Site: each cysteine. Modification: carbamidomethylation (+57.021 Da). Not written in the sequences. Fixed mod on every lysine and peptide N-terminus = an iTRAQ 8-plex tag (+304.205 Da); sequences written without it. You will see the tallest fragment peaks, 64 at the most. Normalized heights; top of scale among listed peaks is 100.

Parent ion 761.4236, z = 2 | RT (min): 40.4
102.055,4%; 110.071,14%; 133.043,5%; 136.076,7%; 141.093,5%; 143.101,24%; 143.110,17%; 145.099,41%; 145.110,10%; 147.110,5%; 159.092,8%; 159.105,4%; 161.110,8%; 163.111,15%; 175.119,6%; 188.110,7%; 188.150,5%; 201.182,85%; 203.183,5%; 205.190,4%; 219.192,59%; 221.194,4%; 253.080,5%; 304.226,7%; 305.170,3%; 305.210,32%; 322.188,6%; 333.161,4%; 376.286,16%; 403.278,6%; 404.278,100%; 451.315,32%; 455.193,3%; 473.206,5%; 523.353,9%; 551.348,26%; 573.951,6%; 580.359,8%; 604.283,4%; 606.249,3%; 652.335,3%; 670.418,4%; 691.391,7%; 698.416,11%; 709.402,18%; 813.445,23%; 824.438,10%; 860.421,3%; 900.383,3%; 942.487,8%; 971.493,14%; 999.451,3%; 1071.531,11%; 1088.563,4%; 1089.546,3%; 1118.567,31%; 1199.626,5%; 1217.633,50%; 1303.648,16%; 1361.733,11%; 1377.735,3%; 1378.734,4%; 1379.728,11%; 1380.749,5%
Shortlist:
#1 VFFDEEK [75%]
Annotated peaks:
451.315  y1
580.359  y2
709.402  y3
824.438  y4
971.493  y5
1118.567  y6
404.278  b1
551.348  b2
698.416  b3
813.445  b4
942.487  b5
1071.531  b6
691.391  y3-H2O
376.286  a1
523.353  a2
670.418  a3
102.055  E immonium
305.210  whole tag

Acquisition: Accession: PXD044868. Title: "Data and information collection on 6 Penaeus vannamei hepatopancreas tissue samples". Derived from Penaeus vannamei. Experimental condition: material: hepatopancreas; treatment: white spot syndrome virus infection; time: 12 h post infection. The digesting enzyme was trypsin. The instrument in this experiment was Q Exactive HF.